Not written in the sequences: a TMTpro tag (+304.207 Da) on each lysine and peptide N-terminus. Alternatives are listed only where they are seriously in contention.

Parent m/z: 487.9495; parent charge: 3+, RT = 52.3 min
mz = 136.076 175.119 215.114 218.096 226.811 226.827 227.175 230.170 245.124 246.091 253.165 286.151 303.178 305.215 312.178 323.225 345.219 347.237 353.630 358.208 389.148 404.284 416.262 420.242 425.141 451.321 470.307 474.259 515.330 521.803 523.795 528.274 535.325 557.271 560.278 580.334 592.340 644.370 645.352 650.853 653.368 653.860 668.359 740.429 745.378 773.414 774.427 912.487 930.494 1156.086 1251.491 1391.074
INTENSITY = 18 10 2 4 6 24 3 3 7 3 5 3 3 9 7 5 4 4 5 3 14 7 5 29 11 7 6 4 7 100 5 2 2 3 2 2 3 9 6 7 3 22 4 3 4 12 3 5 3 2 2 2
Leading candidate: DLREEVLAGR [very strong]
PTMs: only the fixed ones
Calculated monoisotopic mass: 1460.8272 Da
Error: -0.3 ppm
Share of listed intensity explained: 51%
Bond coverage: 7 of 9
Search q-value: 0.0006
Order not fixed by the main ion series: L2-R3, A8-G9
Peaks accounted for: 175.119 y1+, 215.114 y2-NH3+, 286.151 y3-NH3+, 303.178 y3+, 305.215 tag ion, 345.219 b3++, 416.262 y4+, 420.242 b1+, 474.259 b5++, 515.330 y5+, 521.803 y9++, 523.795 b6++, 528.274 int(LREE), 580.334 b7++, 644.370 y6+, 773.414 y7+, 912.487 y8-NH3+, 930.494 b5-NH3+

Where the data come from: The proteins underwent trypsin digestion. Mass spectrometer: Orbitrap Fusion Lumos.